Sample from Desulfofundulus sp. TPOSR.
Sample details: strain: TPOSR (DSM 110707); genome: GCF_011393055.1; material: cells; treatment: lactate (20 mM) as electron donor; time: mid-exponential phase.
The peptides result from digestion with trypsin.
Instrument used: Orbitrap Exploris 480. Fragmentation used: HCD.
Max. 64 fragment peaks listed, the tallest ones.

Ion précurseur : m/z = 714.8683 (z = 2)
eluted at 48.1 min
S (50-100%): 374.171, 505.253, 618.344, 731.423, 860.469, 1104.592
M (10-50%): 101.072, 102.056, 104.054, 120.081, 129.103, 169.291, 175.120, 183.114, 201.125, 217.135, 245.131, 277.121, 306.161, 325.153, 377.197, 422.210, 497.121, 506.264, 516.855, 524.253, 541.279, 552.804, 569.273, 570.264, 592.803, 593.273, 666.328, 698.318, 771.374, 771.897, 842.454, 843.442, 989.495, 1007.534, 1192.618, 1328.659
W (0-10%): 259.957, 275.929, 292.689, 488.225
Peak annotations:
ion	m/z
y1 +R	175.120
y2 +M	306.161
y3 +A	377.197
y4 +Q	505.253
y5 +I	618.344
y6 +I	731.423
y7 +E	860.469
y8 +F	1007.534
y9 +P	1104.592
y9 2+	552.804
b3 +(-18.01)-EVN	325.153
b4 +P	422.210
b5 +F	569.273
b6 +E	698.318
y4-NH3	488.225
y7-H2O	842.454
y7-NH3	843.442
a2	183.114
a5	541.279
int(PF-CO)	217.135
int(PF)	245.131
int(FE)	277.121
int(PFE)	374.171
imm. Q	101.072
imm. E	102.056
imm. M	104.054
imm. F	120.081
What it could be:
1. (-18.01)-EVNPFEIIQAMR - 0.40
Neutral mass: 1427.722 Da